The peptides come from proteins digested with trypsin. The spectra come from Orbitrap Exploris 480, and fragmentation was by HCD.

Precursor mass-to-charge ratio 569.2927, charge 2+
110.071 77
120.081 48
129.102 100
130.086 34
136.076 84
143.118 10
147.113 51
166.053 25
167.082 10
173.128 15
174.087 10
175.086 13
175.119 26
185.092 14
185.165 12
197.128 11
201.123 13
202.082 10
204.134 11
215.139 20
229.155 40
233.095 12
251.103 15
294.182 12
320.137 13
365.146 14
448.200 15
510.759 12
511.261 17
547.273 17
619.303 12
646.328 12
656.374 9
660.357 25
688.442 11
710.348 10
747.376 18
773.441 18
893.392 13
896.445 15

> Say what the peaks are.
129.102 -> y1-H2O | 136.076 -> Y immonium | 147.113 -> y1 | 130.086 -> y1-NH3 | 660.357 -> y6 | 773.441 -> y7 | 547.273 -> y5 | 448.200 -> y4 | 365.146 -> b3 | 204.134 -> y2 | 202.082 -> b2 | 174.087 -> a2

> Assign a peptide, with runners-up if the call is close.
NSYIIVEDGK
Probability: 99%

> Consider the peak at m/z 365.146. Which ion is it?
Identity of m/z 365.146: b3 - the first 3 residues (NSY), charge 1+.